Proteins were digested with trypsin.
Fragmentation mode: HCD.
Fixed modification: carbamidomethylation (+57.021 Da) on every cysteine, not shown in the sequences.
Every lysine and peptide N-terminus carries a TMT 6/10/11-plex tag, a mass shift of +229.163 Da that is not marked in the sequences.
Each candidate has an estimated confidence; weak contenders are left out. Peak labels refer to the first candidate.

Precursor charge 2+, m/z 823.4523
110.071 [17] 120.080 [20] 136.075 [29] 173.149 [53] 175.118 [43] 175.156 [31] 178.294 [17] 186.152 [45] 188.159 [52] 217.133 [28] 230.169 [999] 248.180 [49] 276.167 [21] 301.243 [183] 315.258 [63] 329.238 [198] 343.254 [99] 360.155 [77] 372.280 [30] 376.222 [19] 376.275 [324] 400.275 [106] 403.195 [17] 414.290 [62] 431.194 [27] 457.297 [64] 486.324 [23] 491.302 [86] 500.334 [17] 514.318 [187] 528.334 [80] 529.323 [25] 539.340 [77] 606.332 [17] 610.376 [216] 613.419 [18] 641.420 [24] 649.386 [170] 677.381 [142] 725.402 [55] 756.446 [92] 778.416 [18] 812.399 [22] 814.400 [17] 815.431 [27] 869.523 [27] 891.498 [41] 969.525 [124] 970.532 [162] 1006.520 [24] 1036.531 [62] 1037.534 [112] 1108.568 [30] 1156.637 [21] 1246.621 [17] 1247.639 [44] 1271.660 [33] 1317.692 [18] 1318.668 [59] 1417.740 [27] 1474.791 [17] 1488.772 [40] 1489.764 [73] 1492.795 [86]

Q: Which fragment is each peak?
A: 120.080 immonium F, 136.075 immonium Y, 230.169 tag ion, 301.243 a1, 329.238 b1, 360.155 int PFD, 372.280 a2, 376.275 y1, 400.275 b2, 431.194 int PFDA, 457.297 b3, 486.324 a4, 514.318 b4, 539.340 y2, 610.376 y3, 649.386 a5, 677.381 b5, 725.402 y4, 969.525 y6, 1036.531 b8, 1246.621 y9

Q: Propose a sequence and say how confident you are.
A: VAGGYPFDAYK
Estimated confidence: 0.99

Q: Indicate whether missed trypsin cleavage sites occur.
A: No missed sites.

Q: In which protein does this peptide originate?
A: Ubiquitin-like modifier-activating enzyme 6 (Uba6, Q8C7R4, Mus musculus), residues 912 to 922.

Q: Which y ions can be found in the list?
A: y1, y2, y3, y4, y6 and y9.